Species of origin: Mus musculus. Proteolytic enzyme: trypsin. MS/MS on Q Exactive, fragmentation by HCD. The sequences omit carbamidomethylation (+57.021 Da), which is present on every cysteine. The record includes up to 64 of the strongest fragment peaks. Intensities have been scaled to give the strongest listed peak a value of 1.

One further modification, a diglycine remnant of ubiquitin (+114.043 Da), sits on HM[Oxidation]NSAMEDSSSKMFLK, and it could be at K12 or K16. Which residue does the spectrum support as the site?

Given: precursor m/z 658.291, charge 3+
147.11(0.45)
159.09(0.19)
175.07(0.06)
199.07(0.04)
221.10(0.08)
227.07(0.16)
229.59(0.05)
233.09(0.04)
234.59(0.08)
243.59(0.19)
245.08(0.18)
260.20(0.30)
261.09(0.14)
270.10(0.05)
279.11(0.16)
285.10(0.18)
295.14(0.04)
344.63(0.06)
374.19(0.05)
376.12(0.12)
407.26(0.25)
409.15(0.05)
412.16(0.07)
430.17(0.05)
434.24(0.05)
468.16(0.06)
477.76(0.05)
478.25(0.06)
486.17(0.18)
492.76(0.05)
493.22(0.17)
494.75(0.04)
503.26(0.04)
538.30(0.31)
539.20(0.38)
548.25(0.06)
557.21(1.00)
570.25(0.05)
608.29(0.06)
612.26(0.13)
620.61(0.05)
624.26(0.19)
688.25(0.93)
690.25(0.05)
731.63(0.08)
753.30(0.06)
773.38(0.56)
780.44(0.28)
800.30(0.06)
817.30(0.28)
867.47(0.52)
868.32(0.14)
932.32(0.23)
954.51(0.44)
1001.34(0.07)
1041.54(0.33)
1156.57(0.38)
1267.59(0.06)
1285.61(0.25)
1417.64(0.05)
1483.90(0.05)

The modification must be on K12, not on K16, to fit y1 at 147.11, y2 at 260.20 and y4 at 538.30. Result: site K12, HM[Oxidation]NSAMEDSSSK[GG]MFLK.

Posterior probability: 0.99
Fragment ions: {"147.11": "y1", "175.07": "SS internal", "221.10": "b2-CH4SO", "227.07": "ED-H2O internal", "233.09": "ME-CO internal", "234.59": "b4-H2O(2+)", "243.59": "b4(2+)", "245.08": "ED internal", "260.20": "y2", "261.09": "ME internal", "270.10": "b5-H2O(2+)", "279.11": "b5(2+)", "285.10": "b2", "344.63": "b6(2+)", "376.12": "MED internal", "407.26": "y3", "409.15": "b7(2+)", "434.24": "y6(2+)", "468.16": "b4-H2O", "477.76": "y7(2+)", "486.17": "b4", "493.22": "b5-CH4SO", "538.30": "y4", "539.20": "b5-H2O", "548.25": "SSK[GG]M internal", "557.21": "b5", "608.29": "SK[GG]MF internal", "624.26": "b6-CH4SO", "688.25": "b6", "753.30": "b7-CH4SO", "780.44": "y5", "817.30": "b7", "867.47": "y6", "932.32": "b8", "954.51": "y7", "1001.34": "b9-H2O", "1041.54": "y8", "1156.57": "y9", "1267.59": "y10-H2O", "1285.61": "y10"}